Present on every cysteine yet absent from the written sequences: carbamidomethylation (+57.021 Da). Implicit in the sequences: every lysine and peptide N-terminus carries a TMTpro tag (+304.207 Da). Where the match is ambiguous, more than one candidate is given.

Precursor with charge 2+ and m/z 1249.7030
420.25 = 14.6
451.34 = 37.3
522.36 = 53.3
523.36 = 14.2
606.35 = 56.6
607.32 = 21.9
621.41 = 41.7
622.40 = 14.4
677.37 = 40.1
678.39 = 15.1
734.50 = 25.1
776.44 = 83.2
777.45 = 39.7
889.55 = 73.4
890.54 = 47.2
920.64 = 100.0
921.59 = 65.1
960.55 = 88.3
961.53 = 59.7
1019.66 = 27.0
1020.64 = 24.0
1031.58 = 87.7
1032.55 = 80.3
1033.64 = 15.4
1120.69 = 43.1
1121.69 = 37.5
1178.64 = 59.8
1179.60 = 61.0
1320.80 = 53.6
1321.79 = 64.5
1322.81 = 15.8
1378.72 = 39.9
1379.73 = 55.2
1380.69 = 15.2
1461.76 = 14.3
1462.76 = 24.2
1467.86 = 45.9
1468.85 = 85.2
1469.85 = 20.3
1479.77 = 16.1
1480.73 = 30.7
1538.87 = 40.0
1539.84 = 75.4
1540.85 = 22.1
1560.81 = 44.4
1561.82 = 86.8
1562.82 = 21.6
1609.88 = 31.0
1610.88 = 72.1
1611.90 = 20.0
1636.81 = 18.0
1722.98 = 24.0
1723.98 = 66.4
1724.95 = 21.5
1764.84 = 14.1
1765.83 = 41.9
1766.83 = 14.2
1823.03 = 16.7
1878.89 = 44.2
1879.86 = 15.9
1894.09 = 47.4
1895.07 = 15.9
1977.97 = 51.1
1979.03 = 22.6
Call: DADAVLAAFAETVGEIVAK
Chance of being right: 0.99
Modifications: only the fixed ones; Formula: C100[13C]14H186N22[15N]4O35; Monoisotopic mass: 2497.3925 Da; Precursor error: -0.4 ppm; Share of listed intensity explained: 57%; Backbone bonds with an ion: 15 of 18; Source protein: DNA-binding protein HU 1 (KY5_3107c, A0A291Q9G9); Taxon: Streptomyces formicae; Order not shown by the fragments: A2-D3, A10-E11, G14-E15
Peak annotations:
m/z 451.34: y1
m/z 522.36: y2
m/z 621.41: y3
m/z 734.50: y4
m/z 920.64: y6
m/z 1019.66: y7
m/z 1120.69: y8
m/z 1320.80: y10
m/z 1467.86: y11
m/z 1538.87: y12
m/z 1609.88: y13
m/z 1722.98: y14
m/z 420.25: b1
m/z 606.35: b3
m/z 677.37: b4
m/z 776.44: b5
m/z 889.55: b6
m/z 960.55: b7
m/z 1031.58: b8
m/z 1178.64: b9
m/z 1378.72: b11
m/z 1479.77: b12
m/z 1764.84: b15
m/z 1461.76: b12-H2O
m/z 1462.76: b12-NH3
m/z 1560.81: b13-H2O
m/z 523.36: y2 13C
m/z 607.32: b3 13C
m/z 622.40: y3 13C
m/z 678.39: b4 13C
m/z 777.45: b5 13C
m/z 890.54: b6 13C
m/z 921.59: y6 13C
m/z 961.53: b7 13C
m/z 1121.69: y8 13C

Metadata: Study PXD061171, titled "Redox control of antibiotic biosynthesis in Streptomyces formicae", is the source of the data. Material from Streptomyces formicae was analysed. Protease for the digest: trypsin. Data were collected with CID fragmentation on Orbitrap Eclipse. MS2 resolution: low (0.5 m/z tolerance).